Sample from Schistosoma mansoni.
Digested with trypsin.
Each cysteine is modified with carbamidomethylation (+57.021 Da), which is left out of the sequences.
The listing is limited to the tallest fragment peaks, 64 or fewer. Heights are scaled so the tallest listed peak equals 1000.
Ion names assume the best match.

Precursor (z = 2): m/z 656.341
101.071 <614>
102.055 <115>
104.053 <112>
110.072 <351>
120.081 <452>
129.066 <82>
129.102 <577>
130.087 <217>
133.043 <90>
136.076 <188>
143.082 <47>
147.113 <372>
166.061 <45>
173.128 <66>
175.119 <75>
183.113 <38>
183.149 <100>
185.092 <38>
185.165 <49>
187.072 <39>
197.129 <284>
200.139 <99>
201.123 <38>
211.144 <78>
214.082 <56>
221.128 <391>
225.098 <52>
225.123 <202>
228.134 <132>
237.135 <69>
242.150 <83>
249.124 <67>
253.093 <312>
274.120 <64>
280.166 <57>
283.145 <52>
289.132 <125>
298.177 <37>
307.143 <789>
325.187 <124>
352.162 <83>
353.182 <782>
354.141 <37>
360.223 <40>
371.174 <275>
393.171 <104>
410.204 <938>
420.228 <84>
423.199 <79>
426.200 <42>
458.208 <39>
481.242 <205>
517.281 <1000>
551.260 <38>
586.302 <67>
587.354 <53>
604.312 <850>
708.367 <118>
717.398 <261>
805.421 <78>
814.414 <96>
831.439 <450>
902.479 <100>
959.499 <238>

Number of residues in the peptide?
Residue count: 12.

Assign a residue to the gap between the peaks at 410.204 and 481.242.
Peak-to-peak difference 71.038; matches alanine (A), residue mass 71.037.

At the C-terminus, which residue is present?
K, lysine.

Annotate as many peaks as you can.
mz,ion
147.113,y1
307.143,y2
420.228,y3
517.281,y4
604.312,y5
717.398,y6
831.439,y7
902.479,y8
959.499,y9
225.123,b2
353.182,b3
410.204,b4
481.242,b5
708.367,b7
129.102,y1-H2O
130.087,y1-NH3
289.132,y2-H2O
586.302,y5-H2O
814.414,y7-NH3
197.129,a2
325.187,a3
129.066,int. GA
173.128,int. IS-CO
183.113,int. IS-H2O
183.149,int. PI-CO
185.092,int. SP
200.139,int. NI-CO
201.123,int. IS
211.144,int. PI
228.134,int. NI
242.150,int. LQ
274.120,int. IC
280.166,int. ISP-H2O
298.177,int. ISP
371.174,int. PIC
458.208,int. SPIC
101.071,imm(Q)
133.043,imm(C(cam))

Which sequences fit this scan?
[Gln->pyro-Glu]-QLQGANISPICK
Confidence: confident, 99%